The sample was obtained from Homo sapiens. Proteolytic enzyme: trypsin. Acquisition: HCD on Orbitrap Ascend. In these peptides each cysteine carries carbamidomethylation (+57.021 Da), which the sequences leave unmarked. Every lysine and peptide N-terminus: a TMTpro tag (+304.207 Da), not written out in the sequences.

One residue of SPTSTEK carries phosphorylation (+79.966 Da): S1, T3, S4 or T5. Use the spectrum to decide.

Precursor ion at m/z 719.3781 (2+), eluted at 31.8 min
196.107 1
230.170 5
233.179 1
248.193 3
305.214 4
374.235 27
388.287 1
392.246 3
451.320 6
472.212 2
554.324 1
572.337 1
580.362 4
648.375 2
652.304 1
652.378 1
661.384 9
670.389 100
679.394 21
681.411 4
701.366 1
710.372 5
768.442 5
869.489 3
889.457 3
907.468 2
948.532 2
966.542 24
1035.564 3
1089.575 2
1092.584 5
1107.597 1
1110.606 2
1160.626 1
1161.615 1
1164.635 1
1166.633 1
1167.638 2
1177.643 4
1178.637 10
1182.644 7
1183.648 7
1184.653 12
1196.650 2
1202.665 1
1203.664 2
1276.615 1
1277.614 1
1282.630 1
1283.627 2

b1 at 472.212, y5 at 869.489 and y6 at 966.542 can be matched with the modification on S1, but not with it on T3. Ion(s) y4 at 768.442, y5 at 869.489 and y6 at 966.542: match for S1, no match for S4. Take y3 at 681.411, y4 at 768.442 and y6 at 966.542: this evidence fits S1 and not T5. The peptide is S[Phospho]PTSTEK, with the modification on S1.

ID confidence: very high
Ion assignments: precursor-H3PO4++ = 670.389 | y6 = 966.542 | y1 = 451.320 | y4 = 768.442 | precursor-H2O++ = 710.372 | tag ion = 305.214 | y3 = 681.411 | y2 = 580.362 | b6-H3PO4 = 889.457 | y5 = 869.489 | y6-H2O = 948.532 | b1 = 472.212 | b3-H3PO4 = 572.337 | b3-H2O = 652.304